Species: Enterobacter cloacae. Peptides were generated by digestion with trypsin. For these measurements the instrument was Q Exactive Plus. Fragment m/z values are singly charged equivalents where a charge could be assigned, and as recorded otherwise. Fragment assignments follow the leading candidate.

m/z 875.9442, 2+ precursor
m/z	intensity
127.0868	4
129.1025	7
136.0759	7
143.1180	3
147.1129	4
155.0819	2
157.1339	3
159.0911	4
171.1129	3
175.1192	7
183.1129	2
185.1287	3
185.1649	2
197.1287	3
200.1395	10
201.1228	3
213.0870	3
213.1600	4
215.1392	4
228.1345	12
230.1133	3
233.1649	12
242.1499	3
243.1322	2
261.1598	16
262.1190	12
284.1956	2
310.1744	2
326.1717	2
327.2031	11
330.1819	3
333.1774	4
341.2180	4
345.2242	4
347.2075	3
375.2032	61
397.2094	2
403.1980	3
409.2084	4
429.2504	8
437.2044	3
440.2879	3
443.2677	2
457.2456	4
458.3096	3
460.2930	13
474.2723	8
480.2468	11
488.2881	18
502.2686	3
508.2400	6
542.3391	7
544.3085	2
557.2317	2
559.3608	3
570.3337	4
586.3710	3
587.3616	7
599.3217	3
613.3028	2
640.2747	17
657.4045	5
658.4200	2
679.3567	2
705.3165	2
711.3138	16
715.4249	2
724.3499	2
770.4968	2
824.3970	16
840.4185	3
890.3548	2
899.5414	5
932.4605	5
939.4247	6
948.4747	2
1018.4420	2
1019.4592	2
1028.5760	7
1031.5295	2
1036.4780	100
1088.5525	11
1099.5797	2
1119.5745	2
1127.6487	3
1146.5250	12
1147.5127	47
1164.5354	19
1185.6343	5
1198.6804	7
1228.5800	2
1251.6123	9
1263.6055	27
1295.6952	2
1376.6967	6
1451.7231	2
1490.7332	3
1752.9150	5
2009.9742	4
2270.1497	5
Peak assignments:
y1-H2O 129.1025
y1 147.1129
int. IA-CO 157.1339
int. IA 185.1287
int. LV-CO 185.1649
int. NL-CO 200.1395
int. PD 213.0870
int. LV 213.1600
int. NL 228.1345
a2 233.1649
b2 261.1598
int. FN 262.1190
int. PDI 326.1717
int. NLV 327.2031
y3 333.1774
int. LVQ 341.2180
a3 347.2075
b3 375.2032
int. PDIA 397.2094
a4 460.2930
int. FNLV 474.2723
y4 480.2468
b4 488.2881
a5 559.3608
b5-NH3 570.3337
b5 587.3616
y5 640.2747
y6 711.3138
y7 824.3970
y8 939.4247
y9-NH3 1019.4592
y9 1036.4780
y10-H2O 1146.5250
y10-NH3 1147.5127
y10 1164.5354
y11 1263.6055
y12 1376.6967
y13 1490.7332
Candidate: LFNLVQPDIAC[Carbamidomethyl]FGEK - 99%
Molecular formula: C80H123N19O23S | Mass error: -1.2 ppm | Share of listed intensity explained: 69% | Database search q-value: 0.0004 | Taxon: Enterobacter cloacae